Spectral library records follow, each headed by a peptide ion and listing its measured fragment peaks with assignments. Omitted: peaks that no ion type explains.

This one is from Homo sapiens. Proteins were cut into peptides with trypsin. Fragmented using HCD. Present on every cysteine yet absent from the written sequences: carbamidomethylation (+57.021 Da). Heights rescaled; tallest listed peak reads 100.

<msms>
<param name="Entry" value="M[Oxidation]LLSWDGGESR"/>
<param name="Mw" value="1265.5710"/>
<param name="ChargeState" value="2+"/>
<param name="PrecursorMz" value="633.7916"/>
<x>159.092 175.119 197.129 233.131 261.126 262.154 310.213 374.210 505.236 620.263 806.342 893.372 1006.457</x>
<y>22 56 23 100 73 15 14 60 41 28 30 80 46</y>
<label>"immonium W" "y1" "b2-CH4SO" "a2" "b2" "y2" "b3-CH4SO" "b3" "y5" "y6" "y7" "y8" "y9"</label>
</msms>
ID confidence: high, 99%